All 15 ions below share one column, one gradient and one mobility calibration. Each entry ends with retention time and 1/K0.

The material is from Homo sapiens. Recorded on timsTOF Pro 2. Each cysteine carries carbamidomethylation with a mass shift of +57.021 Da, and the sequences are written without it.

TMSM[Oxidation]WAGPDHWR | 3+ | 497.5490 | 54.0 min | 0.795
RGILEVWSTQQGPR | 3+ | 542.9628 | 61.4 min | 0.878
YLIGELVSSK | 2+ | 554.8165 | 67.2 min | 0.923
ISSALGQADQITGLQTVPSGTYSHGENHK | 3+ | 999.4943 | 61.6 min | 1.113
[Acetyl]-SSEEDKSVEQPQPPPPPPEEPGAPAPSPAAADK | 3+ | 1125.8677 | 59.0 min | 1.107
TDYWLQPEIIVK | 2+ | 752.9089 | 84.0 min | 1.022
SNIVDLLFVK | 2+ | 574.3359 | 91.3 min | 0.916
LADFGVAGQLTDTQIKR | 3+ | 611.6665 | 65.7 min | 0.913
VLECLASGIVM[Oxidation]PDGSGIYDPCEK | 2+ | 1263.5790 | 81.3 min | 1.307
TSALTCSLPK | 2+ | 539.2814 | 46.0 min | 0.901
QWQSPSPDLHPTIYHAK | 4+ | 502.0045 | 54.5 min | 0.829
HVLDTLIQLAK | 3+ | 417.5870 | 77.2 min | 0.776
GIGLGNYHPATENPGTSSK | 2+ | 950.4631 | 47.1 min | 1.146
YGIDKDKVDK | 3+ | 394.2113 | 32.1 min | 0.739
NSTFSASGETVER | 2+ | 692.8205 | 37.9 min | 0.996